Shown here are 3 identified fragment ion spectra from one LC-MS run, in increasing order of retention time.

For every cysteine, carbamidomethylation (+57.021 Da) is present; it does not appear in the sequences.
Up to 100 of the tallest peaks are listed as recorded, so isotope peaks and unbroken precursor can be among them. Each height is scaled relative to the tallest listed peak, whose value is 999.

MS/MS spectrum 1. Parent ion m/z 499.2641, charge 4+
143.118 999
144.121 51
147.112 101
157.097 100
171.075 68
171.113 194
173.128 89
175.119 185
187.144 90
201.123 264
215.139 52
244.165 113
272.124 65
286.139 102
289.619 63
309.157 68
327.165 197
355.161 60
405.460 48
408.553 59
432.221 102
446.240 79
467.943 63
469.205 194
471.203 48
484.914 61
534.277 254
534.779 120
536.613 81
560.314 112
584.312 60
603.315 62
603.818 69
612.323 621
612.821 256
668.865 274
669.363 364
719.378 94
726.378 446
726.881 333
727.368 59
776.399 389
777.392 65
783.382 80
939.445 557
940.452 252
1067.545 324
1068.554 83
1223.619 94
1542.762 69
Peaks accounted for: 175.12 = y1 +R, 432.22 = y3 +QE, 560.31 = y4 +K, 939.45 = y7 +YSE, 1067.55 = y8 +K, 534.28 = y8^2+, 612.32 = y10^2+ +GV, 408.55 = y10^3+, 668.87 = y11^2+ +I, 446.24 = y11^3+, 726.38 = y12^2+ +D, 536.61 = y14^3+ +GV, 171.11 = b2 +GL, 603.32 = y10-H2O^2+, 143.12 = a2, 157.10 = int(GV), 272.12 = int(GVD), 286.14 = int(DIG), 144.12 = a2 M+1, 534.78 = y8^2+ M+1, 603.82 = y10-H2O^2+ M+1, 612.82 = y10^2+ M+1, 669.36 = y11^2+ M+1, 726.88 = y12^2+ M+1, 940.45 = y7 M+1, 1068.55 = y8 M+1
Likeliest peptide: GLQSGVDIGVKYSEKQER selected as M+1
Probability: 0.90
Mods: none
Chemical formula: C85H141N25O30

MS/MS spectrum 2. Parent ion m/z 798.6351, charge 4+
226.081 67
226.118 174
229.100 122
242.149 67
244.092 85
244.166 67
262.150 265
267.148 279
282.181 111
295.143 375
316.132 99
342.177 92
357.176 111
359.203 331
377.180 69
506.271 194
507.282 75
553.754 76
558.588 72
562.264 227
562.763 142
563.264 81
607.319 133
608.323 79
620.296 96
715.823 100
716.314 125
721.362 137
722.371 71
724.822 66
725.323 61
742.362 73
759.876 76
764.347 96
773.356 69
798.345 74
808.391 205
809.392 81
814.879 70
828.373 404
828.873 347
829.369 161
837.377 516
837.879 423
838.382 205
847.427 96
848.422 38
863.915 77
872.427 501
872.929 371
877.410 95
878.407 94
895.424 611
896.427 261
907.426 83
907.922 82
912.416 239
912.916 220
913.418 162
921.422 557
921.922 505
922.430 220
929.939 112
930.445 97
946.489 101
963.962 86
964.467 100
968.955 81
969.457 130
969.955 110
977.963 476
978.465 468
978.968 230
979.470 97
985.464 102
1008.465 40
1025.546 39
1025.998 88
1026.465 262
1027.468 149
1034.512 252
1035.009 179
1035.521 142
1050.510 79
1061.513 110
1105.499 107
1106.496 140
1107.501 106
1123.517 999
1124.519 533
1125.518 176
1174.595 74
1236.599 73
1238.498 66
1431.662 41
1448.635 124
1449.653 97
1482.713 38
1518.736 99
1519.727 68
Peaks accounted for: 262.15 = y2 +SR, 359.20 = y3 +P, 506.27 = y4 +F, 607.32 = y5 +T, 721.36 = y6 +N, 808.39 = y7 +S, 895.42 = y8 +S, 1026.47 = y9 +M, 1123.52 = y10 +P, 562.26 = y10^2+, 1236.60 = y11 +L, 244.09 = b2 +EN, 1238.50 = b10, 1448.64 = b12 +PL, 724.82 = b12^2+, 837.38 = b14^2+ +PQ, 558.59 = b14^3+, 921.42 = b16^2+ +PA, 977.96 = b17^2+ +L, 1034.51 = b18^2+ +L, 342.18 = y3-NH3, 877.41 = y8-H2O, 1105.50 = y10-H2O, 1106.50 = y10-NH3, 553.75 = y10-NH3^2+, 226.08 = b2-H2O, 715.82 = b12-H2O^2+, 716.31 = b12-NH3^2+, 764.35 = b13-H2O^2+, 828.37 = b14-H2O^2+, 912.42 = b16-H2O^2+, 968.96 = b17-H2O^2+, 969.46 = b17-NH3^2+, 1026.00 = b18-NH3^2+, 226.12 = int(PQ), 229.10 = int(PM), 282.18 = int(PAL), 316.13 = int(PMS), 562.76 = y10^2+ M+1, 563.26 = y10^2+ M+2, 608.32 = y5 M+1, 722.37 = y6 M+1, 725.32 = b12^2+ M+1, 809.39 = y7 M+1, 828.87 = b14-H2O^2+ M+1, 829.37 = b14-H2O^2+ M+2, 837.88 = b14^2+ M+1, 838.38 = b14^2+ M+2, 878.41 = y8-H2O M+1, 896.43 = y8 M+1, 912.92 = b16-H2O^2+ M+1, 913.42 = b16-H2O^2+ M+2, 921.92 = b16^2+ M+1, 922.43 = b16^2+ M+2, 969.96 = b17-NH3^2+ M+1, 978.47 = b17^2+ M+1, 978.97 = b17^2+ M+2, 979.47 = b17^2+ M+3, 1027.47 = y9 M+1, 1035.01 = b18^2+ M+1, 1107.50 = y10-NH3 M+1, 1124.52 = y10 M+1, 1125.52 = y10 M+2
Likeliest peptide: ENDEDDVHQRPLPQPALLPMSSNTFPSR selected as M+1
Probability: 0.90
Mods: none
Chemical formula: C136H212N40O47S

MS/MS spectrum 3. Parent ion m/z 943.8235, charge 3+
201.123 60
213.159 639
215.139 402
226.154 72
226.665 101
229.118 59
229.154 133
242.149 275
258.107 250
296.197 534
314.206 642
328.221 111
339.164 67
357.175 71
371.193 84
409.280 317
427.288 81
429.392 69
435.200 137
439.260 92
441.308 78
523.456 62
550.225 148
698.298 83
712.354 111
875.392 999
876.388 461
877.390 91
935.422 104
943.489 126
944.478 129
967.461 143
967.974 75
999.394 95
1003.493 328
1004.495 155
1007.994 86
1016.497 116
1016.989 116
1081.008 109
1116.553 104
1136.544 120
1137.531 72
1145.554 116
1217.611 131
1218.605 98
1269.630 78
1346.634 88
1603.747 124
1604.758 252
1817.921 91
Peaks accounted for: 435.20 = y3 +CQK, 550.23 = y4 +D, 875.39 = y7 +PLD, 1003.49 = y8 +K, 1116.55 = y9 +I, 1217.61 = y10 +T, 1346.63 = y11 +E, 1603.75 = y13 +EQ, 1817.92 = y15 +TI, 1016.50 = y17^2+ +VD, 1081.01 = y18^2+ +E, 213.16 = b2 +LV, 314.21 = b3 +T, 427.29 = b4 +L, 1007.99 = y17-NH3^2+, 1136.54 = y19-NH3^2+, 296.20 = b3-H2O, 409.28 = b4-H2O, 943.49 = parent^3+, 201.12 = int(VT), 215.14 = int(TL), 226.15 = int(KP), 229.12 = int(EV), 242.15 = int(LQ), 258.11 = int(QE), 328.22 = int(TLL), 339.16 = int(QEV-H2O), 357.18 = int(QEV), 371.19 = int(LQE), 876.39 = y7 M+1, 877.39 = y7 M+2, 1004.50 = y8 M+1, 1218.61 = y10 M+1, 1604.76 = y13 M+1
Likeliest peptide: LVTLLQEVDTIEQETIKPLDDCQK selected as M+1
Probability: 0.90
Mods: only the fixed ones
Chemical formula: C122H206N30O44S

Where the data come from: The sample under study is from Homo sapiens. The sample: clinical group: rheumatoid arthritis; material: CD4+ T cells; method: LC-MS/MS Q Exactive. Cleaved with trypsin. Method used for fragmentation: HCD.